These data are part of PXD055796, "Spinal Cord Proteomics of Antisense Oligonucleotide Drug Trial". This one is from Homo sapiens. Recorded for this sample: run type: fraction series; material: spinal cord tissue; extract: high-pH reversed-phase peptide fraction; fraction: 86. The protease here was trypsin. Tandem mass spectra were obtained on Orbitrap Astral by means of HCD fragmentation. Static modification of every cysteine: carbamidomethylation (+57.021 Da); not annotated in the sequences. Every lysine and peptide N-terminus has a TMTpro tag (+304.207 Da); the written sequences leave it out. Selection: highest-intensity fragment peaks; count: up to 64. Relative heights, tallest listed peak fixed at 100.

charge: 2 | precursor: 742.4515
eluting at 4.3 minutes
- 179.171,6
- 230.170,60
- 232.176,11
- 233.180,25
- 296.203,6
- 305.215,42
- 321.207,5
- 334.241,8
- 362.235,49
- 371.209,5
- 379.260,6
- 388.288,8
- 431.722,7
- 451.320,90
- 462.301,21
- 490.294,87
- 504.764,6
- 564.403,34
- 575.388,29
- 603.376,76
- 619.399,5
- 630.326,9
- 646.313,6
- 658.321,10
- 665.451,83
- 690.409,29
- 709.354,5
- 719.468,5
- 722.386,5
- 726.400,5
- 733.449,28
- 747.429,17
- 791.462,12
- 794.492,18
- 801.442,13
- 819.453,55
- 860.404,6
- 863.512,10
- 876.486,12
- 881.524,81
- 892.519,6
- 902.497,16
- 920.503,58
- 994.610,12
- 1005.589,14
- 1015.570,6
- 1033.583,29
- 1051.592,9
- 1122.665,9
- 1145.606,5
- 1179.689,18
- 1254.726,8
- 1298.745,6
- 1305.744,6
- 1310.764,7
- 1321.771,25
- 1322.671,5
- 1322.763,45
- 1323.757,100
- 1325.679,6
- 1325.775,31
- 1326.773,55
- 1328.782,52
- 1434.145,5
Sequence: GQISETLK - 99%
Formula: C53[13C]14H116N12[15N]4O20; Monoisotopic mass: 1482.8903 Da; Share of listed intensity explained: 59%; Bonds covered: 7 of 7; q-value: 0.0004; Taxon: Homo sapiens; Residues the ladder does not order: none
Identified fragments:
- 179.171,6 <unassigned>
- 230.170,60 <unassigned>
- 232.176,11 <unassigned>
- 233.180,25 <unassigned>
- 296.203,6 <unassigned>
- 305.215,42 <tag ion>
- 321.207,5 <unassigned>
- 334.241,8 <a1>
- 362.235,49 <b1>
- 371.209,5 <unassigned>
- 379.260,6 <unassigned>
- 388.288,8 <unassigned>
- 431.722,7 <unassigned>
- 451.320,90 <y1>
- 462.301,21 <a2>
- 490.294,87 <b2>
- 504.764,6 <unassigned>
- 564.403,34 <y2>
- 575.388,29 <a3>
- 603.376,76 <b3>
- 619.399,5 <unassigned>
- 630.326,9 <unassigned>
- 646.313,6 <unassigned>
- 658.321,10 <unassigned>
- 665.451,83 <y3>
- 690.409,29 <b4>
- 709.354,5 <unassigned>
- 719.468,5 <unassigned>
- 722.386,5 <unassigned>
- 726.400,5 <unassigned>
- 733.449,28 <p-H2O(2+)>
- 747.429,17 <unassigned>
- 791.462,12 <a5>
- 794.492,18 <y4>
- 801.442,13 <b5-H2O>
- 819.453,55 <b5>
- 860.404,6 <unassigned>
- 863.512,10 <y5-H2O>
- 876.486,12 <unassigned>
- 881.524,81 <y5>
- 892.519,6 <unassigned>
- 902.497,16 <b6-H2O>
- 920.503,58 <b6>
- 994.610,12 <y6>
- 1005.589,14 <a7>
- 1015.570,6 <b7-H2O>
- 1033.583,29 <b7>
- 1051.592,9 <unassigned>
- 1122.665,9 <y7>
- 1145.606,5 <unassigned>
- 1179.689,18 <unassigned>
- 1254.726,8 <unassigned>
- 1298.745,6 <unassigned>
- 1305.744,6 <unassigned>
- 1310.764,7 <unassigned>
- 1321.771,25 <unassigned>
- 1322.671,5 <unassigned>
- 1322.763,45 <unassigned>
- 1323.757,100 <unassigned>
- 1325.679,6 <unassigned>
- 1325.775,31 <unassigned>
- 1326.773,55 <unassigned>
- 1328.782,52 <unassigned>
- 1434.145,5 <unassigned>